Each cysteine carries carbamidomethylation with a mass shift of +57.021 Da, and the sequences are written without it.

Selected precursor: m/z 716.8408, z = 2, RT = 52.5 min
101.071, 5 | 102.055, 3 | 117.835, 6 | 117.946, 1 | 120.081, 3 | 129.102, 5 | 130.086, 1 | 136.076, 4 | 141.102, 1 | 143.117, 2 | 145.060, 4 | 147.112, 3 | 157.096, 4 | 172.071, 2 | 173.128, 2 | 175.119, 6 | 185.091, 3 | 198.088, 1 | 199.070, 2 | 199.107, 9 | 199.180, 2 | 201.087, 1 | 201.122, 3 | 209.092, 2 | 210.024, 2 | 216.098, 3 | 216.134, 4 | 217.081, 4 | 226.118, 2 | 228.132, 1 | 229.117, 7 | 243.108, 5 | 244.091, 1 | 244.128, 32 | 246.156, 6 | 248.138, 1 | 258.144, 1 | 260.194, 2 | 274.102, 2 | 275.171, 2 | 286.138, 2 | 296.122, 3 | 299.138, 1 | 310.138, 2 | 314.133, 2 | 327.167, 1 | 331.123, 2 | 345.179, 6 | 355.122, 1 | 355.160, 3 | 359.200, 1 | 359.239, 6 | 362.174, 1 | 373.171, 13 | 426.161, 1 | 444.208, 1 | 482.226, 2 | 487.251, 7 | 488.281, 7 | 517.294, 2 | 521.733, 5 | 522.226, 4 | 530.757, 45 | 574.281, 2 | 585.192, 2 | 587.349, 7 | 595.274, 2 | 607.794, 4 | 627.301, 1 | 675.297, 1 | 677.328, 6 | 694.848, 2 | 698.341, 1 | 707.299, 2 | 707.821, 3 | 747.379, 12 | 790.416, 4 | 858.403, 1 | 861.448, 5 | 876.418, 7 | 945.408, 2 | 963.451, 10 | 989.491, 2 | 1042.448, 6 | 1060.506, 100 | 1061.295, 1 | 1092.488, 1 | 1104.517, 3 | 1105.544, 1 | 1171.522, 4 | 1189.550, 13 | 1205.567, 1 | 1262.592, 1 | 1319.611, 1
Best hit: SGVEPSECVELAR
Match probability: 99%
Modified residues: only the fixed ones
Elemental formula: C58H97N17O23S
Calculated mass: 1431.6664 Da
Precursor mass error: +0.5 ppm
Intensity explained: 68%
Cleavages seen: 11 of 12
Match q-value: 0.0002
Order taken from the database: S1-G2
Fragment ions: 102.055 (immonium E), 129.102 (int(GV-CO)), 145.060 (b2), 157.096 (int(GV)), 175.119 (y1), 185.091 (int(PS)), 199.070 (int(SE-H2O)), 201.122 (int(VE-CO)), 216.134 (a3), 217.081 (int(SE)), 226.118 (b3-H2O), 229.117 (int(VE)), 244.128 (b3), 246.156 (y2), 286.138 (int(GVE)), 296.122 (int(EPS-H2O)), 314.133 (int(EPS)), 345.179 (a4), 355.160 (b4-H2O), 359.239 (y3), 373.171 (b4), 482.226 (y8++), 488.281 (y4), 530.757 (y9++), 587.349 (y5), 595.274 (y10++), 747.379 (y6), 858.403 (y7-H2O), 876.418 (y7), 963.451 (y8), 1060.506 (y9), 1189.550 (y10)

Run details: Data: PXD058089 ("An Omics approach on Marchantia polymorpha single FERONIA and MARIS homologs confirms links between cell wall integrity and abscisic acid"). Taxon: Marchantia polymorpha. The proteins had been digested by trypsin. MS/MS on Q Exactive Plus, fragmentation by HCD.